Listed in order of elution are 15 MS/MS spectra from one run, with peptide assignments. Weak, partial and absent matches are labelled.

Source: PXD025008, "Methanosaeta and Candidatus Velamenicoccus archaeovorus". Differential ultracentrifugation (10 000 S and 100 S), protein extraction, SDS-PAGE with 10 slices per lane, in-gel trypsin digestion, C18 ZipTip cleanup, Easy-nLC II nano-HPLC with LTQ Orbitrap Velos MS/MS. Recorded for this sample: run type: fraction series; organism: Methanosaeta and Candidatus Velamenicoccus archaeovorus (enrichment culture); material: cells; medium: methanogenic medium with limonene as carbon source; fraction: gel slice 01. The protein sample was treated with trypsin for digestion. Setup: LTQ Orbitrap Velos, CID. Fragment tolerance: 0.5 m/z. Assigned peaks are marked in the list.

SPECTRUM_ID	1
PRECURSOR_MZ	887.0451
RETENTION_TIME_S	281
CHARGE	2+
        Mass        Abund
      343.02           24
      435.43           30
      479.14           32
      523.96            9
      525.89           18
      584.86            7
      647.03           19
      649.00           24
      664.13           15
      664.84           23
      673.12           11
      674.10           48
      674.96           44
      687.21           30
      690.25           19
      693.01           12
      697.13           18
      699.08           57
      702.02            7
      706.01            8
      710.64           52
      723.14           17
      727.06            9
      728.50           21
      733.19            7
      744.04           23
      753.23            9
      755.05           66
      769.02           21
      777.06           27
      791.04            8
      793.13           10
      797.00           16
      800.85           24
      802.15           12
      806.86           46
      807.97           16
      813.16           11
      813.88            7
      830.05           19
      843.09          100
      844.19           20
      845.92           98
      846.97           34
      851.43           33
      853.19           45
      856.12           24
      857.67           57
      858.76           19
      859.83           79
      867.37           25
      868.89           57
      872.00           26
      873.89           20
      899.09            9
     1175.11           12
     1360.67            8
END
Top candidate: unassigned

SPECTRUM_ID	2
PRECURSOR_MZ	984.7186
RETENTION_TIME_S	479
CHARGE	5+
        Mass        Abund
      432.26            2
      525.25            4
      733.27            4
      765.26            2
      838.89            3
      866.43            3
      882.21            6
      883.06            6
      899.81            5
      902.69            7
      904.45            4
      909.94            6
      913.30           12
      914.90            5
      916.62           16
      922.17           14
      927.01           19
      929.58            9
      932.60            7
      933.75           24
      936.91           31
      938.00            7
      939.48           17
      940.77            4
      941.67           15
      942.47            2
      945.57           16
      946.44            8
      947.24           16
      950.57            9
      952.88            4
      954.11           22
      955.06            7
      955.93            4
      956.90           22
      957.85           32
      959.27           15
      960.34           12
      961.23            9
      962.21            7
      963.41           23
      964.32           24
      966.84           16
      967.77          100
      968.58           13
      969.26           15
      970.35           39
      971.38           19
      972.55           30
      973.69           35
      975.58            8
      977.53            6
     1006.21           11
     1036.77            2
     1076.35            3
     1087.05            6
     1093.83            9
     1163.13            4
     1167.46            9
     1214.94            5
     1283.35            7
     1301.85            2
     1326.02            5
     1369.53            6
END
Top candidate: no confident match

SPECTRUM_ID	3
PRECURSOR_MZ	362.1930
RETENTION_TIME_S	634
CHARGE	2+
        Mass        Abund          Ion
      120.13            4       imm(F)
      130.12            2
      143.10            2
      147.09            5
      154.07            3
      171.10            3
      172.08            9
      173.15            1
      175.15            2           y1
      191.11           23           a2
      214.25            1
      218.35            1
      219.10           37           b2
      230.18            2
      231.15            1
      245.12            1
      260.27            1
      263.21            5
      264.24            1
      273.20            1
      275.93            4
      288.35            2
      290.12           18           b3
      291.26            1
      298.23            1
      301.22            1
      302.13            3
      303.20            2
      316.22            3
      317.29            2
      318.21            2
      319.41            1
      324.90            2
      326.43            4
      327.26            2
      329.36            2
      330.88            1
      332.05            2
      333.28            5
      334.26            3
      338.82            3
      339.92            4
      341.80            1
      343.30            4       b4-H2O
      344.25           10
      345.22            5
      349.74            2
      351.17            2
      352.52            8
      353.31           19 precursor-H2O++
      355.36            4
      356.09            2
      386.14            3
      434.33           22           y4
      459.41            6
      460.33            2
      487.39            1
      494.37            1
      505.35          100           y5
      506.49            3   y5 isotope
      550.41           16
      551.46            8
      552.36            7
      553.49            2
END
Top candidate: AFAASTR (70%)

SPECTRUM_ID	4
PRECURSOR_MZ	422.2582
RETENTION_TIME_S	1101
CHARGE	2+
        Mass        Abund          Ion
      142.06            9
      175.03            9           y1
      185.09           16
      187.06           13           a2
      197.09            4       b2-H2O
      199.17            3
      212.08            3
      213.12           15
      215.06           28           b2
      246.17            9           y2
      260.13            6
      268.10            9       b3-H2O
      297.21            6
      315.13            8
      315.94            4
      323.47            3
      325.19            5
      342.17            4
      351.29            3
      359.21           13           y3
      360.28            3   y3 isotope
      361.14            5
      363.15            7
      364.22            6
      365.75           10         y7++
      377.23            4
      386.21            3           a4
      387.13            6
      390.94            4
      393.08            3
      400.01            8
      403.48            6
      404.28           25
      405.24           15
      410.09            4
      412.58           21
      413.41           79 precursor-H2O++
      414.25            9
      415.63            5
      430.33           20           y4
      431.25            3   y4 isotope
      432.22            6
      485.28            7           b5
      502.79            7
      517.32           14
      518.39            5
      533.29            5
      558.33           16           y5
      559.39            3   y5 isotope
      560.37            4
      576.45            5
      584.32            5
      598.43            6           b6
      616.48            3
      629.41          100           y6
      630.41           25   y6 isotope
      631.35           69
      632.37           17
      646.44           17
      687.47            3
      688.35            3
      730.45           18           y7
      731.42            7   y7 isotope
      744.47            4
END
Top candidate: ITAQAIAR (90%)
Modified residues: none
Molecular formula: C36H66N12O11
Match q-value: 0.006

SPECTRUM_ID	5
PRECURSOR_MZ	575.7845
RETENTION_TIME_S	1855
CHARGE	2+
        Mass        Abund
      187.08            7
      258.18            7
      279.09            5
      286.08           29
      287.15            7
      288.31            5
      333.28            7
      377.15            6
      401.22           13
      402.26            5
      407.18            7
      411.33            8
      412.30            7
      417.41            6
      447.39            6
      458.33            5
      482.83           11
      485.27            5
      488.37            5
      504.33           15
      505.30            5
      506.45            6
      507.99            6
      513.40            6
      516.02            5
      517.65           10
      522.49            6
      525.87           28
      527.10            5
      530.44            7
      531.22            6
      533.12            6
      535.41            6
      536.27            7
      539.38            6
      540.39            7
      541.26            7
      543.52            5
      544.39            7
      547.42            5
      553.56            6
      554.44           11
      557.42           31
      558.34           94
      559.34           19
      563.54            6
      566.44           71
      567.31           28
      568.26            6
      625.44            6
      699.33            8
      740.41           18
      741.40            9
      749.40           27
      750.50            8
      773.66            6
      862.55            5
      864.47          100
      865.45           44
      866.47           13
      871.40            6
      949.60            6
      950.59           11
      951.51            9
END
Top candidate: not identified

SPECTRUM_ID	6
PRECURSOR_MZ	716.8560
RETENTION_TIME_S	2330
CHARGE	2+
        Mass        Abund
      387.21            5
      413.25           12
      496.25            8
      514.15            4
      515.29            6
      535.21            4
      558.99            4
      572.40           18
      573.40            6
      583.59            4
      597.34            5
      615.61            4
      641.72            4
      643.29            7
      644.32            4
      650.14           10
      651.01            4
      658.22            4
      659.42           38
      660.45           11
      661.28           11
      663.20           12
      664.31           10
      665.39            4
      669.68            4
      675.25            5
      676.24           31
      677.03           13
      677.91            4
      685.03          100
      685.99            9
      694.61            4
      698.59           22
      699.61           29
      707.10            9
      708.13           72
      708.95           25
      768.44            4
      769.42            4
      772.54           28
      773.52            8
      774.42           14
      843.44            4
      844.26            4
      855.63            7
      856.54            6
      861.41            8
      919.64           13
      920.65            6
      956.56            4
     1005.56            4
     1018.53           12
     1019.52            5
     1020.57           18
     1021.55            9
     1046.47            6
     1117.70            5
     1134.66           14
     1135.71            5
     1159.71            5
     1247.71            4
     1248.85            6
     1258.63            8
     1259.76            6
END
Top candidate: unassigned

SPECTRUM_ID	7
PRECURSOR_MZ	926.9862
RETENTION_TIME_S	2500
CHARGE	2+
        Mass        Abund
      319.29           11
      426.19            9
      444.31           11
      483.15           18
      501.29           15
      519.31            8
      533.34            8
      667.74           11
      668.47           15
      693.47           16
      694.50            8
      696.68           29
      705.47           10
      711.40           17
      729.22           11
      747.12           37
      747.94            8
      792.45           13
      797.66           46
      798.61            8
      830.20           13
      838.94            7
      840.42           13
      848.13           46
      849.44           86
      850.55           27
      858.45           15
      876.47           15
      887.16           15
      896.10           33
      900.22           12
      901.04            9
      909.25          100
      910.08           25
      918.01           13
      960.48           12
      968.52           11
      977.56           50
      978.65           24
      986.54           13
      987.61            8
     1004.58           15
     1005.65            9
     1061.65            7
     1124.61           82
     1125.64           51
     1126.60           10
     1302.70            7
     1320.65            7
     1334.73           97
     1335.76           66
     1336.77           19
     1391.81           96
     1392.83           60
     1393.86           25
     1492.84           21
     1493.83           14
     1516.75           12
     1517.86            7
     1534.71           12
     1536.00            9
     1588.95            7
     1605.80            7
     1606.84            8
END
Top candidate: no reliable match

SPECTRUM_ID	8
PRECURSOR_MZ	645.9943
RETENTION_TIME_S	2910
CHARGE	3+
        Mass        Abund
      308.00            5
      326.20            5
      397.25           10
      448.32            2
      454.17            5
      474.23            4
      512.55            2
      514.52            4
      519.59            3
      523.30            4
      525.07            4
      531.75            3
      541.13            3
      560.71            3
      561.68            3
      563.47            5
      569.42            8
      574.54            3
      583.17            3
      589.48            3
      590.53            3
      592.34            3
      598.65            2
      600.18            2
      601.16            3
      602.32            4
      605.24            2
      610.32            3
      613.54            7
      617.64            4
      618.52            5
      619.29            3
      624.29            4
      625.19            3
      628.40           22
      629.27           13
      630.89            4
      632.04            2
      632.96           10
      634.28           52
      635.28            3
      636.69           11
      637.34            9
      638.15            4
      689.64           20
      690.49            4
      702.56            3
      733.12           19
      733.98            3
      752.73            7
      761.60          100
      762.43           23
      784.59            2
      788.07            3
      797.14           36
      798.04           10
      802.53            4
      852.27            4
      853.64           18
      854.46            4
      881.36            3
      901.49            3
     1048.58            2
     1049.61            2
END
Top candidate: unknown

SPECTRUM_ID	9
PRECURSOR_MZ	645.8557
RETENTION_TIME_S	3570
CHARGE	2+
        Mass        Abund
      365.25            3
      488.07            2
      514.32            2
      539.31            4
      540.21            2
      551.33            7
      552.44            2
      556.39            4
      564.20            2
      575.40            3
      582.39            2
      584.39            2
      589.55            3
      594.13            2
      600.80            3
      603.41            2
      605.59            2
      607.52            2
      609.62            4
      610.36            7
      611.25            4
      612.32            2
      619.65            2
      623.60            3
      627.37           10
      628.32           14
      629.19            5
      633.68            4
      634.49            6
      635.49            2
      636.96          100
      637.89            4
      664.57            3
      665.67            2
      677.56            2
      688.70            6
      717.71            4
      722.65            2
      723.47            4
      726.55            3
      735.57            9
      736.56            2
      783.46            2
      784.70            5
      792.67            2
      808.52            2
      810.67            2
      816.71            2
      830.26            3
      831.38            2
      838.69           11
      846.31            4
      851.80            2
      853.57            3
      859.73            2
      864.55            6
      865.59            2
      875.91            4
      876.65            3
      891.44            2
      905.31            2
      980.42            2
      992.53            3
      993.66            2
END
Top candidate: no confident match

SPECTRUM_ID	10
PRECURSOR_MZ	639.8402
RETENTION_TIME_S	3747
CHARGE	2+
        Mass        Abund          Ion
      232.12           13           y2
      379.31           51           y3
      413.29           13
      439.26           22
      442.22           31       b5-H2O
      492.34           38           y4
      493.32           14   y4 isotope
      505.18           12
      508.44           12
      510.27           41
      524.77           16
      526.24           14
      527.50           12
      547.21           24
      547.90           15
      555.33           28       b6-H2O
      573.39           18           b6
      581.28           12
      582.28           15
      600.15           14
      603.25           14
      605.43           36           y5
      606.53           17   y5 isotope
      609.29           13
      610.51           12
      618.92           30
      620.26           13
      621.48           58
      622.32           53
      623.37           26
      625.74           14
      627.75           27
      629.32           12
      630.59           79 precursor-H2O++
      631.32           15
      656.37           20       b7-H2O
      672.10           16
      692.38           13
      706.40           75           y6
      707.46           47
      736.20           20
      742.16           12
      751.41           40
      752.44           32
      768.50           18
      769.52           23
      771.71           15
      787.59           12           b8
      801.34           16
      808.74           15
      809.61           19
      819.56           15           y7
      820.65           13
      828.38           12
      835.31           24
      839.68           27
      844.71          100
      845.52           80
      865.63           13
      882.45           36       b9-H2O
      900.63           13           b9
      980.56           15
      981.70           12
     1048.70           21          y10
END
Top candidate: ETGGDITLLFGR (90%)
Modified residues: none
Molecular formula: C56H91N15O19
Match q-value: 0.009

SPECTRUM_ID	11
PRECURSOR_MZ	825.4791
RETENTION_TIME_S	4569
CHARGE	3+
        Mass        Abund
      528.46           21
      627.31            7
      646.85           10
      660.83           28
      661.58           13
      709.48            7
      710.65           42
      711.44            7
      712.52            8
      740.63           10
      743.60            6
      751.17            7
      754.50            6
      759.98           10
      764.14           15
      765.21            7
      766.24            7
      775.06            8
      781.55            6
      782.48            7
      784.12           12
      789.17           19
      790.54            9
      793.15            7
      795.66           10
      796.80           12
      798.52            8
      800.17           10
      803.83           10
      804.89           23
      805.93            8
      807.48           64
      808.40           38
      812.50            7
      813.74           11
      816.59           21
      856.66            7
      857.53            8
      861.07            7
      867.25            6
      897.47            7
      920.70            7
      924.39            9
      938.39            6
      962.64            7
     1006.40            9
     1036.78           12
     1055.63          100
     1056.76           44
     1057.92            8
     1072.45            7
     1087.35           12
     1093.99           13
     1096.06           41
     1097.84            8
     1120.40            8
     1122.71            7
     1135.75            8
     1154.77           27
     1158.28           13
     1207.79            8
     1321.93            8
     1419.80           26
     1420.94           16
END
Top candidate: no peptide assigned

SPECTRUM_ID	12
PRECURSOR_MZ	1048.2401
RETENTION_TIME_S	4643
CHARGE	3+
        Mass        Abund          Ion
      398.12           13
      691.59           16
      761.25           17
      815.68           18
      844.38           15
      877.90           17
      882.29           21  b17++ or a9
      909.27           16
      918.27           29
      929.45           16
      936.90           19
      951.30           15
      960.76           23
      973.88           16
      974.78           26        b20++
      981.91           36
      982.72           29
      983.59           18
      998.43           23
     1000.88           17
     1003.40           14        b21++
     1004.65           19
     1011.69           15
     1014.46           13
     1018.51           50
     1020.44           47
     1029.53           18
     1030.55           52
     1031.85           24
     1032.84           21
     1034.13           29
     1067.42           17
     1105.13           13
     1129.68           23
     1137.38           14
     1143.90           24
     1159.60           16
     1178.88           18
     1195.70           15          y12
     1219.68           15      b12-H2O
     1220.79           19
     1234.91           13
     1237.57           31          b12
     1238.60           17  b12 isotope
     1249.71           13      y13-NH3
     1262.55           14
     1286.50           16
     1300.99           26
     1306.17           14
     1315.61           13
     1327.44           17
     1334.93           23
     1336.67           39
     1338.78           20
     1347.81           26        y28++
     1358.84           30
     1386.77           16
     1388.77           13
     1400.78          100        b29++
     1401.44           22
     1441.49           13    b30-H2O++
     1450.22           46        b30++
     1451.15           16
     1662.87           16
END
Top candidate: FTVTSGDDSLTLPLMAIGGAGIVSVVANIVPK (50%)

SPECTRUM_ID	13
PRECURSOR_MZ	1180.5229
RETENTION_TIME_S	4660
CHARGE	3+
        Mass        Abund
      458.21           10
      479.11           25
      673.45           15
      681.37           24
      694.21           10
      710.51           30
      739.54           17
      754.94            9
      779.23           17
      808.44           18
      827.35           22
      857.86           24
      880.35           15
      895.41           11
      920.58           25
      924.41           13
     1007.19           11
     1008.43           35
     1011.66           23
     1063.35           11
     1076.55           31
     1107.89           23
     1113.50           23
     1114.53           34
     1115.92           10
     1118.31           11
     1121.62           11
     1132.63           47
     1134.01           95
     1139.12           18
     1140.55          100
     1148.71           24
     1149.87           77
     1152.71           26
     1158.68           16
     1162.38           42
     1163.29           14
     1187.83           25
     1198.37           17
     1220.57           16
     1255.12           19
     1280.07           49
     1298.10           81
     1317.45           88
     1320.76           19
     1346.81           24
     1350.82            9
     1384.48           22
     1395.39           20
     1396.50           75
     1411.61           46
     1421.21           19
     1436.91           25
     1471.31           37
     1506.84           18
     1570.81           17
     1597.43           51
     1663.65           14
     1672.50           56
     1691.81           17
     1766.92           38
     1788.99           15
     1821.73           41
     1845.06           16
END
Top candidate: not identified

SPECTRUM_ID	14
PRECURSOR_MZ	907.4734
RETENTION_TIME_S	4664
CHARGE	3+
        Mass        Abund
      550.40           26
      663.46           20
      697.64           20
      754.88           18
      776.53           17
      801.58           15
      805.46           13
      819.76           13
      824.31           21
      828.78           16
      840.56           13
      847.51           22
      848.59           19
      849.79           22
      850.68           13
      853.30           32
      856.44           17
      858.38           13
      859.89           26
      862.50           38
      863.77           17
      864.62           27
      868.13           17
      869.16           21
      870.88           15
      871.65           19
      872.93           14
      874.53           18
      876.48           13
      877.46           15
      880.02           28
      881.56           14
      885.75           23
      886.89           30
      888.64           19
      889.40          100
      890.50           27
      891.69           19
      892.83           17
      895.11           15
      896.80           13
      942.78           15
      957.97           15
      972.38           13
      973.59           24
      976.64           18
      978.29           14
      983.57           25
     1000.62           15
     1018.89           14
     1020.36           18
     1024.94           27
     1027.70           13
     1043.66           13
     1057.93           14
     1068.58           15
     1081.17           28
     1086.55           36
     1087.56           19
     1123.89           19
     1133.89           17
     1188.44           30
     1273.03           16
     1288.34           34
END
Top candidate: unknown

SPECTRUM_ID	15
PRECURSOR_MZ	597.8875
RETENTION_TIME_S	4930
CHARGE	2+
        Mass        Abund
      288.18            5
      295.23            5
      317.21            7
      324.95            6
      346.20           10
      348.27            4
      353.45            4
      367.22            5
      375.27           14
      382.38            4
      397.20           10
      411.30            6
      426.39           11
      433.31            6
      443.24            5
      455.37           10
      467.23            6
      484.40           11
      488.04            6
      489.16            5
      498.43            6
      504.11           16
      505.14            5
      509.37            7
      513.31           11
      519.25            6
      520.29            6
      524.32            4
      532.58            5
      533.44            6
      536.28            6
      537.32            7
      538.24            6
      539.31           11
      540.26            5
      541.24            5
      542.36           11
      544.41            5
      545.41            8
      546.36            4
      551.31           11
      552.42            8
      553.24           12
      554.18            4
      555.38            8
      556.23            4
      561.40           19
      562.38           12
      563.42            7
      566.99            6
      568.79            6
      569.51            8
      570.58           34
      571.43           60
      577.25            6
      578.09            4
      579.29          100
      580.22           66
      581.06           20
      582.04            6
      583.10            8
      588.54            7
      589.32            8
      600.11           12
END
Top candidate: no confident match